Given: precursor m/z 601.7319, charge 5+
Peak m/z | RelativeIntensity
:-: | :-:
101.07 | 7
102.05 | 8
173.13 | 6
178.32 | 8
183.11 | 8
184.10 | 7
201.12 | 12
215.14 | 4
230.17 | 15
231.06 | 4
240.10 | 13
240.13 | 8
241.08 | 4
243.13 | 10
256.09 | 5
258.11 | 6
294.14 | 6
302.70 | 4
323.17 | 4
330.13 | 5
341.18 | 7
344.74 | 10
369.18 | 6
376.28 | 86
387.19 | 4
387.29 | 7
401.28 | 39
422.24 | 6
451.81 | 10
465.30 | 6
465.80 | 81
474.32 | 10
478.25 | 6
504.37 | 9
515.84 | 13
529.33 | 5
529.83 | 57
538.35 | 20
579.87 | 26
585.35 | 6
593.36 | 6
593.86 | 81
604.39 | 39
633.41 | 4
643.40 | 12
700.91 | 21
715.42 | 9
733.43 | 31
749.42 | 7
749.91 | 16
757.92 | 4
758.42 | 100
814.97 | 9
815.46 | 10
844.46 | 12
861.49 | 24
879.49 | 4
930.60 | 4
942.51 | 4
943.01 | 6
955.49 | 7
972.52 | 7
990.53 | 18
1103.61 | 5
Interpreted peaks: 376.28 (y1) | 604.39 (y2) | 302.70 (y2²⁺) | 733.43 (y3) | 861.49 (y4) | 990.53 (y5) | 1103.61 (y6) | 344.74 (b2²⁺) | 401.28 (b3²⁺) | 930.60 (b4) | 465.80 (b4²⁺) | 529.83 (b5²⁺) | 593.86 (b6²⁺) | 643.40 (b7²⁺) | 700.91 (b8²⁺) | 758.42 (b9²⁺) | 814.97 (b10²⁺) | 879.49 (b11²⁺) | 715.42 (y3-H2O) | 844.46 (y4-NH3) | 422.24 (y4-H2O²⁺) | 972.52 (y5-H2O) | 585.35 (b6-NH3²⁺) | 749.42 (b9-H2O²⁺) | 749.91 (b9-NH3²⁺) | 942.51 (b13-H2O²⁺) | 943.01 (b13-NH3²⁺) | 173.13 (SL-CO internal) | 183.11 (SL-H2O internal) | 201.12 (SL internal) | 215.14 (LE-CO internal) | 231.06 (DD internal) | 240.10 (EQ-H2O internal) | 243.13 (LE internal) | 258.11 (EQ internal) | 330.13 (VDD internal) | 387.19 (LEGS internal) | 101.07 (imm. Q) | 102.05 (imm. E) | 230.17 (whole tag) | 815.46 (b10²⁺+i)
Leading candidate: [TMT6plex]-TK[TMT6plex]LEQQVDDLEGSLEQEK[Succinyl]K[TMT6plex]
Match probability: 90%
Alternatives: none
PTMs: a TMT 6/10/11-plex tag on the N-terminus, a TMT 6/10/11-plex tag on K2, succinylation on K18 and a TMT 6/10/11-plex tag on K19
Formula: C121[13C]12H221N28[15N]3O46
Mass error: +0.4 ppm
Measured neutral mass: 3003.623 Da
Residues whose order the peaks leave open: T1-K2, G12-S13

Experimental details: Species: Mus musculus. The sample: strain: C57BL/6J; material: quadriceps muscle; extract: TiO2 phosphopeptide enrichment (acetyl-lysine flow-through); sex: male; mixed groups: young, aged, aged + Corylin, pooled reference. Protein cleavage by trypsin. Note that the instrument was Orbitrap Fusion Lumos.